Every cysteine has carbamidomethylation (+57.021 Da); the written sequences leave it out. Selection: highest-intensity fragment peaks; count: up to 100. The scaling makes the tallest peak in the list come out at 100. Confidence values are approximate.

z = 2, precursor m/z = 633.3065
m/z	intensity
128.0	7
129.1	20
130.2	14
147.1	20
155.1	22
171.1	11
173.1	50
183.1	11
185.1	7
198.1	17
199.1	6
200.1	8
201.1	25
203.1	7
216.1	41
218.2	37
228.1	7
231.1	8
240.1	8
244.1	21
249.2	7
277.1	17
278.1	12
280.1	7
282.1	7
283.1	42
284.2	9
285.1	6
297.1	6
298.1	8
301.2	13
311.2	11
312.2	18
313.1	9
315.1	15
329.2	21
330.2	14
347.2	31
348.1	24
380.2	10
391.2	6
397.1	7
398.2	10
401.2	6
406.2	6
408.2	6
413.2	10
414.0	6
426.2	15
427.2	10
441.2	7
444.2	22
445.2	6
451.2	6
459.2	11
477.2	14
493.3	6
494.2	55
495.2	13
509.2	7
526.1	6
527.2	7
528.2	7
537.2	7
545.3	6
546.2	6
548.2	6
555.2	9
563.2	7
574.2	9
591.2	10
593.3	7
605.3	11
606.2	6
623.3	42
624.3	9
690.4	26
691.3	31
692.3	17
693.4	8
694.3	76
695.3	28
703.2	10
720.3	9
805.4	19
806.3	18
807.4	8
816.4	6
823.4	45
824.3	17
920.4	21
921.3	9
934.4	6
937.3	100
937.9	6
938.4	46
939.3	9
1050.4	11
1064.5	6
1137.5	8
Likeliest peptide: AGSINEAEFEAK (confident)
Modifications: none | Theoretical neutral mass: 1264.5935 Da | Precursor mass error: +3.9 ppm | Species: Trichodesmium erythraeum | Precursor neutral mass: 1264.598 Da
What each peak is:
937.3 → y8
694.3 → y6
494.2 → y4
823.4 → y7
623.3 → y5
216.1 → b3
218.2 → y2
347.2 → y3
695.3 → y6 iso1
201.1 → y2-NH3
329.2 → b4
920.4 → y8-NH3
129.1 → b2 or y1-H2O
147.1 → y1
805.4 → y7-H2O
198.1 → b3-H2O
824.3 → y7 iso1
426.2 → b5-NH3
301.2 → a4
495.2 → y4 iso1
311.2 → b4-H2O
605.3 → y5-H2O
1050.4 → y9
921.3 → y8-NH3 iso1
555.2 → b6-NH3
1137.5 → y10
200.1 → y2-H2O

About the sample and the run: Sample species: Trichodesmium erythraeum IMS101. The protease used was trypsin. Spectra were acquired on Orbitrap Fusion. Fragments were measured at unit resolution, so match them within 0.5 m/z.